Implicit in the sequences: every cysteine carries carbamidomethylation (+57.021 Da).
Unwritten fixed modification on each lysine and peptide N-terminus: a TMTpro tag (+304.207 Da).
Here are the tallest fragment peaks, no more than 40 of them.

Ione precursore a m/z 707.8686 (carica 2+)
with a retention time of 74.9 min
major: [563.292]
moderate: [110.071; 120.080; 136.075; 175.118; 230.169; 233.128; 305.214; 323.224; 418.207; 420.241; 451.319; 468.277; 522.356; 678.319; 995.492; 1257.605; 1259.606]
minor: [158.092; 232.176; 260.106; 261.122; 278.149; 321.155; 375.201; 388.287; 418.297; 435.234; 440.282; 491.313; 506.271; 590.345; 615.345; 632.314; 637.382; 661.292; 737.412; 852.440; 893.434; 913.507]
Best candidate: DLGFN(+0.98)GAPYR [0.99]
Mods: deamidation on N5; Elemental formula: C58[13C]7H96N14[15N]2O19; Intensity explained: 60%; Precursor neutral mass: 1413.723 Da; Order not fixed by the main ion series: L2-G3, P8-Y9
Fragment matches: y5 (563.292); y3-NH3 (418.207); y1 (175.118); intact tag (305.214); y9 (995.492); y6 (678.319); imm(F) (120.080); b1 (420.241); imm(Y) (136.075); PY-CO internal (233.128); b3 (590.345); y2-NH3 (321.155); y3 (435.234); PY internal (261.122); b4 (737.412); y1-NH3 (158.092); y6-NH3 (661.292); y4 (506.271); b5 (852.440)

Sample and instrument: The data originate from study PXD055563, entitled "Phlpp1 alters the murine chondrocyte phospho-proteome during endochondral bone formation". Taxon: Mus musculus. Experimental condition: material: chondrocytes; extract: total protein (unenriched); fraction: 11. Proteolysis: trypsin. Recorded on Orbitrap Fusion Lumos.